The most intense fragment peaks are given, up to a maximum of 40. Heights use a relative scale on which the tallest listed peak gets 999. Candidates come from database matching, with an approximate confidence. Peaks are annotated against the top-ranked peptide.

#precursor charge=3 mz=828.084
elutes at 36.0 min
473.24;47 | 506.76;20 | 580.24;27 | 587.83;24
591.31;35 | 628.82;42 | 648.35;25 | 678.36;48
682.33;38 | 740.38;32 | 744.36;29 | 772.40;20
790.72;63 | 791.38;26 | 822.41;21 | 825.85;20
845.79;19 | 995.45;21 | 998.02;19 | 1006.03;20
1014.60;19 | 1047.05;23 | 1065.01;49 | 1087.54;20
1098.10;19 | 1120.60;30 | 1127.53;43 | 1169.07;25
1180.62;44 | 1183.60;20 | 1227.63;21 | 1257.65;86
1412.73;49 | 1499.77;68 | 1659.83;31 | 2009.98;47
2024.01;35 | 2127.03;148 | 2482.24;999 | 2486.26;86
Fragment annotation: 473.24 y3 | 1127.53 y11 | 682.33 y13 2+ | 2127.03 y20 | 628.82 b12 2+ | 678.36 b13 2+ | 1412.73 b14 | 1499.77 b15 | 2009.98 b21 | 822.41 prec-NH3 3+ | 2482.24 prec | 580.24 int PDYGF
Peptide call: IGGKPDYGFALHVGSGPAGEVYYK (confidence 90%)
Intensity explained: 64%; Cleavages seen: 7 of 23; Species: Caulobacter vibrioides; Neutral mass: 2481.230 Da

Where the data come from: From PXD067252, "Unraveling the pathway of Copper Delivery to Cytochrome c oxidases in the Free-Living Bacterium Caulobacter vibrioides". Sample from Caulobacter vibrioides NA1000. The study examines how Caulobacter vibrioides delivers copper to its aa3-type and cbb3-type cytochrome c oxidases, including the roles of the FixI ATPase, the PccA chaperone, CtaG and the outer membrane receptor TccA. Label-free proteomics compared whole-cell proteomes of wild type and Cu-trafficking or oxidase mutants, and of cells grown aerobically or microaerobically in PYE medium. Recorded for this sample: strain: NA1000; material: whole cells. The protease here was trypsin. MS used: timsTOF Pro.